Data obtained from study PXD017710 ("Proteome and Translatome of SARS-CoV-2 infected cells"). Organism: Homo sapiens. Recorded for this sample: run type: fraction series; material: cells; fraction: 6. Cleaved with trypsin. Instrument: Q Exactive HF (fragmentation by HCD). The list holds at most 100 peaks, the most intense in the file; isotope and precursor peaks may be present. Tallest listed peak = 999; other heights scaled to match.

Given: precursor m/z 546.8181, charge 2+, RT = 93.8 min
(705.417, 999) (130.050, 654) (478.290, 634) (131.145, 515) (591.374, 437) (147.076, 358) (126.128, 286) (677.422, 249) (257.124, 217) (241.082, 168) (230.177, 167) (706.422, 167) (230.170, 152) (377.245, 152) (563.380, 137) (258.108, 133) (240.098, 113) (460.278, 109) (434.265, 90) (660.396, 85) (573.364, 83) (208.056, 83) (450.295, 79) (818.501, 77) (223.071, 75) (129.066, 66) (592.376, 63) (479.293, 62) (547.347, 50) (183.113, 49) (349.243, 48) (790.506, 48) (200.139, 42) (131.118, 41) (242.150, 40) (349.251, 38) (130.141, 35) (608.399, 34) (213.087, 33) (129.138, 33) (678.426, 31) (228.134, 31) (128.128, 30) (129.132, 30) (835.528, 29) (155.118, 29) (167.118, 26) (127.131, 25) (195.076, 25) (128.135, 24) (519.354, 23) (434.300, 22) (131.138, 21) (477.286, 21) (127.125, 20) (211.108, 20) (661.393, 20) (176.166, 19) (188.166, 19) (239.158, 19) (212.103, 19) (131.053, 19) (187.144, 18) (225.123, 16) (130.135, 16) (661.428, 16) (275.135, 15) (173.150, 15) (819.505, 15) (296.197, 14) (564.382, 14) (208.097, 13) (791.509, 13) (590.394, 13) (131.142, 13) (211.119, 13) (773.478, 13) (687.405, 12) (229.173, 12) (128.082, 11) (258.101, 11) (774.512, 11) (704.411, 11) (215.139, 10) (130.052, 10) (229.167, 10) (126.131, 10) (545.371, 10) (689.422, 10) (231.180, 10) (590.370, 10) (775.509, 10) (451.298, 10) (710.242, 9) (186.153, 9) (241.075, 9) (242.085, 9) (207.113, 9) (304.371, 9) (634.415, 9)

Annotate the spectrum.
ion	m/z
y1	147.076
y2	275.135
b1	377.245
b2	478.290
b3	591.374
b4	705.417
b5	818.501
y1-18	129.066
y2-18	257.124
y2-17	258.108
b2-18	460.278
b3-18	573.364
b4-18	687.405
a1	349.243
a2	450.295
a3	563.380
a4	677.422
a5	790.506
TL-28 internal	187.144
LN-28 internal	200.139
TL internal	215.139
LN internal	228.134
LQ internal	242.150
cleaved tag	230.170
tag reporter	126.128
tag reporter	126.131
tag reporter	127.125
tag reporter	127.131
tag reporter	128.128
tag reporter	128.135
tag reporter	129.132
tag reporter	129.138
tag reporter	130.135
tag reporter	130.141
tag reporter	131.138
tag reporter	131.142
tag reporter	131.145
a2 isotope	451.298
b2 isotope	479.293
a3 isotope	564.382
b3 isotope	592.376
a4 isotope	678.426
b4 isotope	706.422
a5 isotope	791.509
b5 isotope	819.505

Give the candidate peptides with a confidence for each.
- (tmt)-FTLNLQQ (very high)

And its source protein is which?
Polypeptide N-acetylgalactosaminyltransferase 2 (GALNT2, Q10471), residues 565 to 571.

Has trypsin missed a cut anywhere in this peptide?
There are none.